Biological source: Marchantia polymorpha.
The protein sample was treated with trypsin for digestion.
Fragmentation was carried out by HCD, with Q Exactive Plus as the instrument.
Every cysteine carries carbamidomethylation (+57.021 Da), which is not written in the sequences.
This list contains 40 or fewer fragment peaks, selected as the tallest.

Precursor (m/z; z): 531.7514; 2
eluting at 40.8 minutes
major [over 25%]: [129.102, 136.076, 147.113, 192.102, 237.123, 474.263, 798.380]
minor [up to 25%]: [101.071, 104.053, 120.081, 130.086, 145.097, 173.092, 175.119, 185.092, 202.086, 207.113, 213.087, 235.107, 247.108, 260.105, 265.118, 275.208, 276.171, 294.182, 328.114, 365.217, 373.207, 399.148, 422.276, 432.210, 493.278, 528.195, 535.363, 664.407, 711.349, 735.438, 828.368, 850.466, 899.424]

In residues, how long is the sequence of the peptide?
It has 9 residues.

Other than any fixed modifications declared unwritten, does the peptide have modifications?
Nope.

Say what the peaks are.
y1 147.113, y2 294.182, y3 365.217, y4 493.278, y6 711.349, y7 798.380, y8 899.424, b2 265.118, y1-H2O 129.102, y1-NH3 130.086, y2-H2O 276.171, b2-H2O 247.108, a2 237.123, internal-MQ 260.105, imm Q 101.071, imm M 104.053, imm F 120.081, imm Y 136.076

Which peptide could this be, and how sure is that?
YTSSMQAFK (0.99)

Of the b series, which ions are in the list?
b2.

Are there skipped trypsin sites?
None.

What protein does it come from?
ADP/ATP translocase (AXG93_1217s1620, A0A176VT10), residues 328 to 336.